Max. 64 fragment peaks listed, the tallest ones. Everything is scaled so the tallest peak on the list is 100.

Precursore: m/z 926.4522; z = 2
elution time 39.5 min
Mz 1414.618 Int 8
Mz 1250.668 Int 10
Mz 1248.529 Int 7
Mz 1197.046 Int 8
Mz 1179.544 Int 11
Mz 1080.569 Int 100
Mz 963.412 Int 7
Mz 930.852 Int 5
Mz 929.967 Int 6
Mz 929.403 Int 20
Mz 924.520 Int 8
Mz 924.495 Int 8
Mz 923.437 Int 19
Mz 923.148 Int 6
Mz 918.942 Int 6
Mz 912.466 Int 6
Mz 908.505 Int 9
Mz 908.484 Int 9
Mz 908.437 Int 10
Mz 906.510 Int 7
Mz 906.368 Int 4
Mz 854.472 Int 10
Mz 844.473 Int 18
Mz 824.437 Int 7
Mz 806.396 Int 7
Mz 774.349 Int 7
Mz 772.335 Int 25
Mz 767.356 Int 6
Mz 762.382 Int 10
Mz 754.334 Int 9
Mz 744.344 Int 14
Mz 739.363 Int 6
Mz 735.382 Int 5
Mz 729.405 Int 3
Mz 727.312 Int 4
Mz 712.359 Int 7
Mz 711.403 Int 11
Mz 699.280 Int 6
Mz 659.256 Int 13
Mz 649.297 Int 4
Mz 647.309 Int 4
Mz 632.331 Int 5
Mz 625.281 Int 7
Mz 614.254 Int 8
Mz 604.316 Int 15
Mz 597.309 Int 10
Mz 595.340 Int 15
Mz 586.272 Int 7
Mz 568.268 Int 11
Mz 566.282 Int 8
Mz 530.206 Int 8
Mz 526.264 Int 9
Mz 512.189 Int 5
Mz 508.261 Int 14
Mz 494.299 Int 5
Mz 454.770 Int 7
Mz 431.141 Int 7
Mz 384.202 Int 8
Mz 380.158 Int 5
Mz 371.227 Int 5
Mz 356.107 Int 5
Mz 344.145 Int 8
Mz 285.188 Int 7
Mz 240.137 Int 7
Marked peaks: 854.472 [y7], 1080.569 [y9 +PE], 1250.668 [y11 +GI], 344.145 [b3 +VED], 659.256 [b6 +EEG], 772.335 [b7 +I], 371.227 [y3-17], 744.344 [a7], 431.141 [internal DEEG]
Top hit: VEDEEGIPEHLESLQK
Reliability: 0.90
Modified residues: none
Chemical formula: C79H126N20O31
Theoretical neutral mass: 1850.8898 Da
Observed mass: 1850.890 Da
Order taken from the database: V1-D3, P8-E9, H10-K16

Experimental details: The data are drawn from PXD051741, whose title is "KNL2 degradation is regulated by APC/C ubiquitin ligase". Origin (species): Arabidopsis thaliana. Recorded for this sample: extract: IgG bead affinity purification, in-gel tryptic digest. Protein digestion was performed with trypsin. The mass spectrometer used for acquisition was maXis.